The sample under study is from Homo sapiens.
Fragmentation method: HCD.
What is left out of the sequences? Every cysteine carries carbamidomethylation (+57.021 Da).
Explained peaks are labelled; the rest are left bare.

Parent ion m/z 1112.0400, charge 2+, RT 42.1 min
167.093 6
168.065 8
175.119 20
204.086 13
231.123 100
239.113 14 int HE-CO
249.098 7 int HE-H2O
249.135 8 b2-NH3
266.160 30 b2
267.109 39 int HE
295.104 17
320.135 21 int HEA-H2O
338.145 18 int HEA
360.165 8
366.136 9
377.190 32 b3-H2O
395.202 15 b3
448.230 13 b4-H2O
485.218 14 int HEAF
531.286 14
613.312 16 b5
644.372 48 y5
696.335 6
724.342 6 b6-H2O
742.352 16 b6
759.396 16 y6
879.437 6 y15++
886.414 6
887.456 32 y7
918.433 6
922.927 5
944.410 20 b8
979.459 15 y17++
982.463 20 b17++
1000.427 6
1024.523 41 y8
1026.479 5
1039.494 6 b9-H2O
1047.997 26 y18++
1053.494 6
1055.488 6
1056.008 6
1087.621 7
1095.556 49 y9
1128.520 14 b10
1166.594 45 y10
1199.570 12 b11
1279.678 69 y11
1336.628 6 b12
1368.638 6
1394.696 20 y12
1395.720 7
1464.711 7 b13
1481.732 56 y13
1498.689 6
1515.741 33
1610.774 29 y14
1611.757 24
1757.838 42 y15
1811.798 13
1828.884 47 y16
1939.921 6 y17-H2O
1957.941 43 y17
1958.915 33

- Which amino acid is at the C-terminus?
  Leucine or isoleucine, symbol L/I.

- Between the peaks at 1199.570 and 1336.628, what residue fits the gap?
  Gap 137.058: histidine (H), residue mass 137.059.

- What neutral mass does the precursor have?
  Neutral mass = 2 × (m/z − 1.00728) = 2222.065 Da.

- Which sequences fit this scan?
  KHEAFESDLAAHQDRVEQI - 0.99

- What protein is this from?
  Alpha-actinin-1 (ACTN1, P12814), residues 436 to 454; it is shared, with other genes numbering 2.

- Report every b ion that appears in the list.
  b2, b3, b5, b6, b8, b10, b11, b12, b13 and b17.

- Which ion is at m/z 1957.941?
  What appears at m/z 1957.941 is y17, namely the last 17 residues (EAFESDLAAHQDRVEQI), charge 1+.